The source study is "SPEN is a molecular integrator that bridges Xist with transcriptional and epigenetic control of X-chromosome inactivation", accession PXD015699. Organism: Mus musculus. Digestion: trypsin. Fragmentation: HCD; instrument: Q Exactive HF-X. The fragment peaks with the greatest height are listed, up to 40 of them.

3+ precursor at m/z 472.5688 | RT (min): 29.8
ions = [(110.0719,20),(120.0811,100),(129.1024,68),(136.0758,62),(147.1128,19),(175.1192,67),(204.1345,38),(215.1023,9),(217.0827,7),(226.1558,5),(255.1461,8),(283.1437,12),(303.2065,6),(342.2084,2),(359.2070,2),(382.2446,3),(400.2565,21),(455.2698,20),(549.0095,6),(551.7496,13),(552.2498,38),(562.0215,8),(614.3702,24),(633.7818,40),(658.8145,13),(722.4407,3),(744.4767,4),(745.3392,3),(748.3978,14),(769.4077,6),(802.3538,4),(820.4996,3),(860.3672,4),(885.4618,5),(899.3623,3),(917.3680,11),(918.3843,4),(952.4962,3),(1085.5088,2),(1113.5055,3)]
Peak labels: 147.1128 (y1), 204.1345 (y2), 303.2065 (y3), 400.2565 (y4), 748.3978 (y8), 885.4618 (y9), 658.8145 (y13^2), 215.1023 (b2), 1113.5055 (b11), 129.1024 (y1-H2O), 382.2446 (y4-H2O), 1085.5088 (a11), 110.0719 (H immonium), 120.0811 (F immonium)
Putative peptide: VDTNTHGSGFPVGK
Reliability: 99%
Alternatives: -
Chemical formula: C61H94N18O21 | Theoretical neutral mass: 1414.6841 Da | Error: +0.3 ppm | Matched intensity: 47% | Bond coverage: 8 of 13 | Protein match: Protein Jumonji (Jarid2, Q62315) | Position in protein: 866-879 | Residues the ladder does not order: T3-T5, G7-F10